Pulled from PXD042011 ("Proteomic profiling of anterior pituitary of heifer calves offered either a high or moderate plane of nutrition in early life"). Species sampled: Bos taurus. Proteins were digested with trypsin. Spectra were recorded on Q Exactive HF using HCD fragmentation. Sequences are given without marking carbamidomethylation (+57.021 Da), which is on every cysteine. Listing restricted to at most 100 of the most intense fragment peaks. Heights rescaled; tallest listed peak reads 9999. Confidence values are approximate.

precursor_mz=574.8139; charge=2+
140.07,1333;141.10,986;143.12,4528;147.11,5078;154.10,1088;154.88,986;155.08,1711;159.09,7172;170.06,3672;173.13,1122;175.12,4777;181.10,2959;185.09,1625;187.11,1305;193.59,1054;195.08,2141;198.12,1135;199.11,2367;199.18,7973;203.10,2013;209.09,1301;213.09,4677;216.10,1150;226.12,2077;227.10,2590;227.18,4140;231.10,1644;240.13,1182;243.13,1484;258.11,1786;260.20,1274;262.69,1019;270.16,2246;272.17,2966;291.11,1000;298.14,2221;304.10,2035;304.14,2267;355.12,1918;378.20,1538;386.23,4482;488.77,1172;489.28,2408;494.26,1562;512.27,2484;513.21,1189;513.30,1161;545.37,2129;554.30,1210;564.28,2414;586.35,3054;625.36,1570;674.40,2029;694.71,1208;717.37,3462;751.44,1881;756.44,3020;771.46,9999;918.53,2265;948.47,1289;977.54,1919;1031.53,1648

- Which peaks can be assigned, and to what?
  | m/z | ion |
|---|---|
| 147.11 | y1 |
| 203.10 | a2 |
| 213.09 | b2-H2O |
| 231.10 | b2 |
| 260.20 | y2 |
| 386.23 | y7^2+ |
| 512.27 | int PEATI |
| 545.37 | y5 |
| 625.36 | int PEATII |
| 674.40 | y6 |
| 771.46 | y7 |
| 918.53 | y8 |

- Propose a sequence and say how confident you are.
  ETFPEATIIK - 99%

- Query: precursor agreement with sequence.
  Theory gives m/z 574.8135; the error is then +0.7 ppm.